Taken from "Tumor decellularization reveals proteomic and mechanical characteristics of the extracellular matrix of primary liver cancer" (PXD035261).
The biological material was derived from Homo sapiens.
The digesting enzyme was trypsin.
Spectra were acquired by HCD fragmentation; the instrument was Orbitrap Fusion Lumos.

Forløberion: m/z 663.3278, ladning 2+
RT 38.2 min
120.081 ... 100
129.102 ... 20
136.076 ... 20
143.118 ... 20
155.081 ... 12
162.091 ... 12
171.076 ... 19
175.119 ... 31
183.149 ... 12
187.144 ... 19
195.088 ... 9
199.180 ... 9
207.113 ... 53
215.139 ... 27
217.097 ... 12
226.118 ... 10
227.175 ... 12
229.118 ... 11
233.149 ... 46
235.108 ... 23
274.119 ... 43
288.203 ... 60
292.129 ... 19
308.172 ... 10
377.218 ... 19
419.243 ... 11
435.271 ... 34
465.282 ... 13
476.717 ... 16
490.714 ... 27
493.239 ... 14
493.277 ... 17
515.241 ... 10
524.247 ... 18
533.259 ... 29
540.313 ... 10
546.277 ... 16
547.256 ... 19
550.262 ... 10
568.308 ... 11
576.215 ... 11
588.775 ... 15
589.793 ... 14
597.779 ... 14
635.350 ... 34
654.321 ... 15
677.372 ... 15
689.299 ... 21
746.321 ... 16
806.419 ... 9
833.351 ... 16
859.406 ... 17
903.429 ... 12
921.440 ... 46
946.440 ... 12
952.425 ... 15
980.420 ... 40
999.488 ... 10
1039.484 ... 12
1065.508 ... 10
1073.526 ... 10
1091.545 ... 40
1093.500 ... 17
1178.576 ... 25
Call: FSGIDEHGHLTI
Probability correct: 0.99
Modified residues: none
Chemical formula: C59H88N16O19
Precursor error: -0.1 ppm
Explained intensity: 55%
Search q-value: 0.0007
Precursor neutral mass: 1324.641 Da
Order not fixed by the main ion series: G8-H9
Fragment assignments:
120.081: immonium F
207.113: a_2
233.149: y_2
921.440: y_8
274.119: b_3-H2O
1091.545: y_10
980.420: b_9
215.139: y_2-H2O
490.714: b_9²⁺
1178.576: y_11
235.108: b_2
292.129: b_3
547.256: b_10²⁺
1093.500: b_10
546.277: y_10²⁺
952.425: a_9
654.321: prec-H2O²⁺
588.775: b_11-H2O²⁺
677.372: y_6
597.779: b_11²⁺
589.793: y_11²⁺
465.282: y_4-H2O
217.097: b_2-H2O
903.429: y_8-H2O
229.118: internal ID
1065.508: a_10
308.172: internal GHL
540.313: y_5
195.088: internal HG
806.419: y_7